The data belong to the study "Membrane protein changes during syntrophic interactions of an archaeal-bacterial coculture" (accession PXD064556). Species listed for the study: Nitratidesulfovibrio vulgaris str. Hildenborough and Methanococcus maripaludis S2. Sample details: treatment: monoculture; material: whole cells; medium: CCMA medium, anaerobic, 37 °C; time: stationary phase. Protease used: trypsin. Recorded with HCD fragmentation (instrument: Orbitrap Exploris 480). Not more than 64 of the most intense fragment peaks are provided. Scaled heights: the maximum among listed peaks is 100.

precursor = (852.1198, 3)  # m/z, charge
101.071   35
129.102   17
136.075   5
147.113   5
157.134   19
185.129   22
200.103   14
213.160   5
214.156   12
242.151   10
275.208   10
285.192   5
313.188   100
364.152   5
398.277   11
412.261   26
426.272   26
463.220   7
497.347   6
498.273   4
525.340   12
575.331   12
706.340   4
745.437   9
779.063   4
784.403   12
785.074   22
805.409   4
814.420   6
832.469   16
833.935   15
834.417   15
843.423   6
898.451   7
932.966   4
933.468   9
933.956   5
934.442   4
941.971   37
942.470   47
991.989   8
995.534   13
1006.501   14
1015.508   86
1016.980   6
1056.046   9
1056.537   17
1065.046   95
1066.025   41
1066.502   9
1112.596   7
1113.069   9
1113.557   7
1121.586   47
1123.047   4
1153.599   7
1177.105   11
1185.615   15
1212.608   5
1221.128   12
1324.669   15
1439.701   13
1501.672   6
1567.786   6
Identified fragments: 313.188: b3; 1065.046: y19 2+; 1015.508: y18 2+; 1121.586: y20 2+; 942.470: y17 2+ M+1; 941.971: y17 2+; 101.071: imm. Q; 426.272: b4; 185.129: b2; 157.134: a2; 1056.537: y19-NH3 2+; 129.102: y1-H2O; 832.469: y7; 1324.669: y12; 833.935: y15 2+; 1185.615: y21 2+; 1006.501: y18-H2O 2+; 200.103: internal-AQ; 995.534: y8; 1439.701: y13; 575.331: y4; 784.403: y14 2+; 214.156: internal-QI-CO; 525.340: b5; 1221.128: y22 2+; 1177.105: y21-NH3 2+; 398.277: a4; 275.208: y2; 242.151: internal-QI; 745.437: y6; 1113.069: y20-NH3 2+; 933.468: y17-H2O 2+ M+1; 463.220: internal-VFSE; 898.451: y16 2+; 1153.599: y10; 1567.786: y14; 814.420: y22 3+; 497.347: a5; 1212.608: y22-NH3 2+; 285.192: a3; 147.113: y1; 364.152: internal-FSE; 136.075: imm. Y; 213.160: internal-IV; 498.273: y8 2+; 932.966: y17-H2O 2+
Peptide matches: {"IAQIVFSEVKDGNGTYSGIYHKK": "very high, 99%"}
Mods: none | Formula: C116H180N30O35 | Monoisotopic mass: 2553.3227 Da | Precursor mass error: +5.8 ppm | Explained intensity: 82% | Cleavages seen: 18 of 22 | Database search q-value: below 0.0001